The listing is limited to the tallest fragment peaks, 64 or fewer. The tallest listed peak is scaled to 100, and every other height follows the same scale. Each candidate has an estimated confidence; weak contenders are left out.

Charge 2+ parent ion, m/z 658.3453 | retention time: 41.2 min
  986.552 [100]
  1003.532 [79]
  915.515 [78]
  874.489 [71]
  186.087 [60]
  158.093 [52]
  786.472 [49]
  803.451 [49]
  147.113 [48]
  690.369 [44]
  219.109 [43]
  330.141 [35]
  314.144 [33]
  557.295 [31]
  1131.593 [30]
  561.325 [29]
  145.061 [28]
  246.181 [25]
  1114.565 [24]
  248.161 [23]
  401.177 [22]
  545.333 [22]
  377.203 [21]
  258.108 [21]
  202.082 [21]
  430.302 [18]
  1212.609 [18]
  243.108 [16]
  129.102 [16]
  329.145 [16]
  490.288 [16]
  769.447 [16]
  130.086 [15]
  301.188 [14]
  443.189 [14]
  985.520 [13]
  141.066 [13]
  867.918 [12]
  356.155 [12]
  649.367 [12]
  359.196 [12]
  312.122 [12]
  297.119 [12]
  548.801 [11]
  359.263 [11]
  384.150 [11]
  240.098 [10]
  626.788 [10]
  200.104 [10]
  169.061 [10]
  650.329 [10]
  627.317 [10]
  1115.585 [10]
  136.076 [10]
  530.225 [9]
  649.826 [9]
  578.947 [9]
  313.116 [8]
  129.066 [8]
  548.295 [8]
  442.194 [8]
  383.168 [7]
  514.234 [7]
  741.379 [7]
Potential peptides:
1) SGGQAEQLDALVK (secure)
Calculated monoisotopic mass: 1314.6779 Da
Mass error: -1.4 ppm
Matched intensity: 41%
Precursor neutral mass: 1314.676 Da
Peak assignments:
129.102 → y1-H2O
130.086 → y1-NH3
145.061 → b2
147.113 → y1
202.082 → b3
243.108 → internal GGQ
246.181 → y2
313.116 → b4-NH3
314.144 → internal GGQA
329.145 → internal QAE
330.141 → b4
359.263 → y3
383.168 → b5-H2O
384.150 → b5-NH3
401.177 → b5
430.302 → y4
530.225 → b6
545.333 → y5
548.801 → y10-H2O²⁺
769.447 → y7-NH3
786.472 → y7
915.515 → y8
986.552 → y9

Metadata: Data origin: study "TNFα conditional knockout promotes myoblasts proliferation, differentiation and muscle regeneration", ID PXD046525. The sample comes from Mus musculus. Conditions of this sample: material: primary myoblasts; genotype: floxed control (Tnf flox); time: 2 days differentiation; extract: cytoplasmic protein fraction. Protease used: trypsin. Run on Orbitrap Exploris 480, fragmented with HCD.